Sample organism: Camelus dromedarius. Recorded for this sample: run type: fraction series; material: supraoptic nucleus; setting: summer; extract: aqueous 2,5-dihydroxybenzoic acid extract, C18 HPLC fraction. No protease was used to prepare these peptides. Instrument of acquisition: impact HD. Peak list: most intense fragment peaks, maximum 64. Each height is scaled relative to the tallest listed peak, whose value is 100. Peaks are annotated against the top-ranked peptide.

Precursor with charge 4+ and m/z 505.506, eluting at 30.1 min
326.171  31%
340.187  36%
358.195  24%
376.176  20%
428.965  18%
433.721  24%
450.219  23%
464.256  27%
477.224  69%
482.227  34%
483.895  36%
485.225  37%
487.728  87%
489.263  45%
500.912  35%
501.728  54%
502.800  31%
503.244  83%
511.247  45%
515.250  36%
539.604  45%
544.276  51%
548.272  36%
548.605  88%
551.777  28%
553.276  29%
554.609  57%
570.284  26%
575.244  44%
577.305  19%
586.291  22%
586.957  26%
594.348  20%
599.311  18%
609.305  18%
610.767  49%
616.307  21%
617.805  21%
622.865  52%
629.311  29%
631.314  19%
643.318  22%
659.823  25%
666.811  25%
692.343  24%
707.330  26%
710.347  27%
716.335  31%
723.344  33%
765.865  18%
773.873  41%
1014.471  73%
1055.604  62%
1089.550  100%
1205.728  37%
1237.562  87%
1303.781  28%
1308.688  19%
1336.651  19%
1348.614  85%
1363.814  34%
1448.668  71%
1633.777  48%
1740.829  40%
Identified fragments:
358.195,y3 +PEL
326.171,b3 +PDL
376.176,b7 2+
501.728,b9 2+ +NH
575.244,b10 2+ +M(ox)
610.767,b11 2+ +A
1348.614,b12 +K
450.219,b12 3+
554.609,b15 3+ +VLT
586.957,b16 3+ +P
340.187,y3-H2O
482.227,b5-H2O
1740.829,b16-H2O
Proposed sequence: PDLSSHNNHM(ox)AKVLTPEL
Match confidence: 90%
Close rivals: -
Mods: oxidation on M10 | Neutral mass: 2017.995 Da | Residues the ladder does not order: P1-L3, S4-N7, N8-H9, V13-T15, E17-L18